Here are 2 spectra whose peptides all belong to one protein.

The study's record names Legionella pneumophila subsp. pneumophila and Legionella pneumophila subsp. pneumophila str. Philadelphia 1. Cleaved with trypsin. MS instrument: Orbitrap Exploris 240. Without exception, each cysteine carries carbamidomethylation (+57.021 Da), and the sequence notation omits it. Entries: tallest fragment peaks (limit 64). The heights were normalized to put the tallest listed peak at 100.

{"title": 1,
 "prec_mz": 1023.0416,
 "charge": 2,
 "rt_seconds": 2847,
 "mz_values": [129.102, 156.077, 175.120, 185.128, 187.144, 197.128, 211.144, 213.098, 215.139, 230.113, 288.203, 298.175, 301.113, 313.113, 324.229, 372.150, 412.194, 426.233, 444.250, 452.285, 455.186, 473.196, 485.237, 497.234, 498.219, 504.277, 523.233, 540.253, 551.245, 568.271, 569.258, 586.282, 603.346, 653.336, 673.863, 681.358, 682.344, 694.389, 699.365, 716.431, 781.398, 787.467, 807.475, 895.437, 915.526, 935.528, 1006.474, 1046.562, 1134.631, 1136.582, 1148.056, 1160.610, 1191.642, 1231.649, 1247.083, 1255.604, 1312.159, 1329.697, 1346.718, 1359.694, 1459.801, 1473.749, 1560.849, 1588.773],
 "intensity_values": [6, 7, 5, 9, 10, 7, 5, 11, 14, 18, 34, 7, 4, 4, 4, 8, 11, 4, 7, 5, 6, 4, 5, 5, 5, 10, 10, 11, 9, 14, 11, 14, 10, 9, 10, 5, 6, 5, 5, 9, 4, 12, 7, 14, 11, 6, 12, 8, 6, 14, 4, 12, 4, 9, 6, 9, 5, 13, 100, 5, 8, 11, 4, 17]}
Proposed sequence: IAANDTLPLLQNQIQAQGH
Match confidence: firm, 99%
Next best: none
Marked peaks: 156.077 is y1, 185.128 is b2, 187.144 is int. TL-CO, 197.128 is int. TL-H2O, 211.144 is int. LP, 213.098 is y2, 215.139 is int. TL, 301.113 is int. AND, 324.229 is int. LPL, 372.150 is int. AAND, 412.194 is y4, 452.285 is int. PLLQ, 485.237 is b5, 540.253 is y5, 568.271 is b6-H2O, 569.258 is b6-NH3, 586.282 is b6, 653.336 is y6, 673.863 is y12²⁺, 681.358 is b7-H2O, 682.344 is b7-NH3, 694.389 is int. PLLQNQ, 699.365 is b7, 781.398 is y7, 895.437 is y8, 1006.474 is y9-NH3, 1136.582 is y10, 1329.697 is y12-NH3, 1346.718 is y12, 1459.801 is y13, 1560.849 is y14

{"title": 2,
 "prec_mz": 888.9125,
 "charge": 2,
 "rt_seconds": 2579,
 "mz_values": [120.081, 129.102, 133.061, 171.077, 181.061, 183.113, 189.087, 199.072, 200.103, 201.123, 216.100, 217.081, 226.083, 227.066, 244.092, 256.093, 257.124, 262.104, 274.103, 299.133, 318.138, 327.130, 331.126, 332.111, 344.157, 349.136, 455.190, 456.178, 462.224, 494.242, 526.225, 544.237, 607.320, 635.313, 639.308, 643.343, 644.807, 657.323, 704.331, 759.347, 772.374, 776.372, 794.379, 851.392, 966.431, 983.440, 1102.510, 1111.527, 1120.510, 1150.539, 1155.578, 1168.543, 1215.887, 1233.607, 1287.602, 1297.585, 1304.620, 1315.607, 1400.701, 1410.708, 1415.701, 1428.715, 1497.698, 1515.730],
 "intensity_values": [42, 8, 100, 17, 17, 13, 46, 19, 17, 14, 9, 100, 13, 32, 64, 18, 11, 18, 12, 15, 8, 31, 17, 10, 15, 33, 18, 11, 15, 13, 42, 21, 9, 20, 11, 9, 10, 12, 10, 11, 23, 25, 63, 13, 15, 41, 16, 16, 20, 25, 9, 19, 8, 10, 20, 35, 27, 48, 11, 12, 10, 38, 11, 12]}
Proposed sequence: ESGAQAIHPGYGFLSEN
Match confidence: firm, 99%
Next best: none
Marked peaks: 120.081 is imm(F), 133.061 is y1, 183.113 is int. LS-H2O, 189.087 is a2, 199.072 is b2-H2O, 200.103 is int. AQ, 201.123 is int. LS, 216.100 is int. SGA, 217.081 is b2, 244.092 is y2-H2O, 256.093 is b3-H2O, 257.124 is int. GAQ, 262.104 is y2, 274.103 is b3, 327.130 is b4-H2O, 331.126 is y3-H2O, 332.111 is y3-NH3, 344.157 is int. SGAQ, 349.136 is y3, 455.190 is b5-H2O, 456.178 is b5-NH3, 462.224 is y4, 526.225 is b6-H2O, 544.237 is b6, 639.308 is b7-H2O, 657.323 is b7, 772.374 is y15-NH3²⁺, 776.372 is b8-H2O, 794.379 is b8, 966.431 is y9-NH3, 983.440 is y9, 1102.510 is y10-H2O, 1111.527 is b11, 1120.510 is y10, 1150.539 is b12-H2O, 1168.543 is b12, 1233.607 is y11, 1287.602 is y12-NH3, 1297.585 is b13-H2O, 1304.620 is y12, 1315.607 is b13, 1400.701 is a14, 1410.708 is b14-H2O, 1428.715 is b14, 1497.698 is b15-H2O, 1515.730 is b15

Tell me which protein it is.
Biotin carboxylase (lpg1829, Q5ZUG9, Legionella pneumophila).

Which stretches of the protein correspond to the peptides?
ESGAQAIHPGYGFLSEN (95-111), IAANDTLPLLQNQIQAQGH (338-356).

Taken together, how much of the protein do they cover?
They cover 36 of 677 residues (5%).